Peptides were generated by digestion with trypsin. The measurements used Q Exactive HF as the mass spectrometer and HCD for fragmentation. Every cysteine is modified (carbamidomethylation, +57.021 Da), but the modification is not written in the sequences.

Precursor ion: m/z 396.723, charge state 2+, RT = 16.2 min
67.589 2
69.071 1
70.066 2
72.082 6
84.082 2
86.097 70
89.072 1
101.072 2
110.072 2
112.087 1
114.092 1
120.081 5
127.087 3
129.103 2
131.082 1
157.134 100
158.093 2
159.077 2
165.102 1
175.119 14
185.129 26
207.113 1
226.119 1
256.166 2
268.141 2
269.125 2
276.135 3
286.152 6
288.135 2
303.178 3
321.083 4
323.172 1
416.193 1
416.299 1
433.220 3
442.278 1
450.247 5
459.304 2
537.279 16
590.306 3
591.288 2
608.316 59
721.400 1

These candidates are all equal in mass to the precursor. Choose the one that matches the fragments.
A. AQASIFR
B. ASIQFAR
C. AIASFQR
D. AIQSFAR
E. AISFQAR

Choice C (AIASFQR). Matches (b and y ions) = 2 for A, 3 for B, 8 for C, 4 for D and 4 for E.

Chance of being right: 99%
Ions assigned:
86.10 L/I immonium
101.07 Q immonium
112.09 R-NH3 immonium
120.08 F immonium
131.08 AS-CO internal
157.13 a2+
158.09 y1-NH3+
159.08 AS internal
175.12 y1+
185.13 b2+
256.17 b3+
276.14 FQ internal
286.15 y2-NH3+
303.18 y2+
433.22 y3-NH3+
450.25 y3+
537.28 y4+
590.31 y5-H2O+
591.29 y5-NH3+
608.32 y5+
721.40 y6+